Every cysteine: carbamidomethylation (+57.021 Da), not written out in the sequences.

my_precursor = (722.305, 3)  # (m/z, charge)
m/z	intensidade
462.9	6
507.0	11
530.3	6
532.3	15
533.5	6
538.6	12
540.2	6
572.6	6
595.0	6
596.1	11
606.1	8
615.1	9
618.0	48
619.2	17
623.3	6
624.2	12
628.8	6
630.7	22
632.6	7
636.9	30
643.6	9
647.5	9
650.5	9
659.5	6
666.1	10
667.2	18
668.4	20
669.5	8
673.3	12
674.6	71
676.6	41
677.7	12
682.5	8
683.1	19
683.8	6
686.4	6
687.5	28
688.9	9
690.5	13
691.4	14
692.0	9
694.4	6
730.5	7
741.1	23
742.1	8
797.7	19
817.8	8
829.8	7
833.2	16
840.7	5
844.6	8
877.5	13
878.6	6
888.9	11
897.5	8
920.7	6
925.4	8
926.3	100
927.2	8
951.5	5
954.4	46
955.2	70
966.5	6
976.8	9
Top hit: GSLGPCLERCDSDADCPGAK [confident]
PTMs: only the fixed ones; Calculated mass: 2163.8983 Da; Share of listed intensity explained: 44%; Backbone bonds with an ion: 11 of 19; From protein: WAP four-disulfide core domain 2 (WFDC2, A0A8V0YTD7); Residues: 198-217; Species: Gallus gallus
Fragment ions: 532.3 = y(5); 833.2 = y(8) +DAD; 676.6 = y(12)(2+); 741.1 = y(13)(2+) +E; 797.7 = y(14)(2+) +L; 877.5 = y(15)(2+) +C; 926.3 = y(16)(2+) +P; 618.0 = y(16)(3+); 954.4 = y(17)(2+) +G; 636.9 = y(17)(3+); 674.6 = y(18)(3+) +L; 623.3 = b(11)(2+); 897.5 = b(16)(2+)

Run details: Sample organism: Gallus gallus. Sample conditions: strain: Lohmann Tradition laying hens; material: egg vitelline membrane; time: 28 days storage; treatment: storage at 4 °C. Peptides were generated by digestion with trypsin. The measurements were made on LTQ Orbitrap Velos. Fragment tolerance: 0.5 m/z.